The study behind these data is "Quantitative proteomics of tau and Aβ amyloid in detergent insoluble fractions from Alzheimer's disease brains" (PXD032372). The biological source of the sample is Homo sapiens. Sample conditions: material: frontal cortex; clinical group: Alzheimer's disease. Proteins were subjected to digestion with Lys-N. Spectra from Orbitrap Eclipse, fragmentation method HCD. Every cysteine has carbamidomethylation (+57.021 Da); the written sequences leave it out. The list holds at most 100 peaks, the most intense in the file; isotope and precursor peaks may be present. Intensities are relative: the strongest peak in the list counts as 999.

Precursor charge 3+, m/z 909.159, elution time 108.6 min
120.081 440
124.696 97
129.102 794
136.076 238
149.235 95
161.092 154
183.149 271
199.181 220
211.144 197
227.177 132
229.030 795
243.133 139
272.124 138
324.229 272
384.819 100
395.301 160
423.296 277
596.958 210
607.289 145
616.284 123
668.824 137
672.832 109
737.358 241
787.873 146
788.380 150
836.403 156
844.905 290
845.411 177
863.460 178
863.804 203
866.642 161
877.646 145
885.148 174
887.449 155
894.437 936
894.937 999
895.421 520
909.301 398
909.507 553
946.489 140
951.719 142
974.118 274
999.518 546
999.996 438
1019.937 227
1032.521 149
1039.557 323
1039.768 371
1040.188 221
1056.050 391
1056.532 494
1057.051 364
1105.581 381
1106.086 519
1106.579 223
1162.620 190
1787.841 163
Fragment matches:
161.092	y2
616.284	b11^2
672.832	b12^2
737.358	b13^2
787.873	b14^2
844.905	b15^2
1787.841	b16
894.437	b16^2
999.518	b18^2
1056.050	b19^2
1105.581	b20^2
272.124	y3-H2O
607.289	b11-H2O^2
836.403	b15-NH3^2
324.229	internal PLL
423.296	internal VPLL
120.081	immonium F
788.380	b14^2+i
845.411	b15^2+i
894.937	b16^2+i
1106.086	b20^2+i
1106.579	b20^2+2i
What it could be:
- KAVMDHISDSFLETNVPLLVLIEAA [fairly high]
Modified residues: none; Chemical formula: C123H201N29O38S; Theoretical neutral mass: 2724.4408 Da; Organism: Homo sapiens; Neutral mass: 2724.455 Da; Stretches of unproven order: K1-F11, P17-L18, L21-E23